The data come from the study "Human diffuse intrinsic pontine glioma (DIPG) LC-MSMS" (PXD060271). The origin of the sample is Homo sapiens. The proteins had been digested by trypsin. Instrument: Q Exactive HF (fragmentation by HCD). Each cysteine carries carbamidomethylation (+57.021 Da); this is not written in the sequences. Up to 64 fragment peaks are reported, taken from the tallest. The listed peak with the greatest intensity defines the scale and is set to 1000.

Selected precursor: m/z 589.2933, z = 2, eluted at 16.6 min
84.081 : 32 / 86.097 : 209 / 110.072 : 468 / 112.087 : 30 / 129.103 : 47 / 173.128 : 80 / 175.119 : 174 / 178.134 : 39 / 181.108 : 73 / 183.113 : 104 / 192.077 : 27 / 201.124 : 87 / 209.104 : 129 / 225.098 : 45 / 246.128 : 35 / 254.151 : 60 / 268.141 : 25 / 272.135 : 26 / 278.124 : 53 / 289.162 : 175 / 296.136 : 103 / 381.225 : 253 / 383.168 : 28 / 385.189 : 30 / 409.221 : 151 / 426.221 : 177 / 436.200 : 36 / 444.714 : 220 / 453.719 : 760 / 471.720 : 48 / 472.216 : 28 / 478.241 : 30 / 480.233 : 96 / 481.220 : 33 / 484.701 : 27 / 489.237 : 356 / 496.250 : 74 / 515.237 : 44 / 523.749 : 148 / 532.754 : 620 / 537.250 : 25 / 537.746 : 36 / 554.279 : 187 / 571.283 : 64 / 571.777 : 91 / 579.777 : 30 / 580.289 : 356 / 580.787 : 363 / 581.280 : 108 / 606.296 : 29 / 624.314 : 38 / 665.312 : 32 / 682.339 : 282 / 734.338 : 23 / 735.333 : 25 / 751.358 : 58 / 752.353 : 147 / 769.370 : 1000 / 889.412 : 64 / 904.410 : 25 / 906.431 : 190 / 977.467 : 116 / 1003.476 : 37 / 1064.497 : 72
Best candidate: ISAHSQQHNR
Conf.: almost certain
Modifications: none
Formula: C47H76N20O16
Intensity explained: 88%
Labelled peaks:
175.119	y1
289.162	y2
426.221	y3
554.279	y4
682.339	y5
769.370	y6
385.189	y6^2+
906.431	y7
453.719	y7^2+
977.467	y8
489.237	y8^2+
1064.497	y9
532.754	y9^2+
201.124	b2
409.221	b4
496.250	b5
624.314	b6
1003.476	b9
272.135	y2-NH3
537.250	y4-NH3
665.312	y5-NH3
751.358	y6-H2O
444.714	y7-H2O^2+
480.233	y8-H2O^2+
523.749	y9-H2O^2+
183.113	b2-H2O
254.151	b3-H2O
478.241	b5-H2O
606.296	b6-H2O
173.128	a2
381.225	a4
580.289	precursor-H2O^2+
580.787	precursor-NH3^2+
181.108	internal AH-CO
209.104	internal AH
225.098	internal HS
278.124	internal SAH-H2O
296.136	internal SAH
383.168	internal SAHS
86.097	Imm-L/I
110.072	Imm-H
112.087	Imm-R-NH3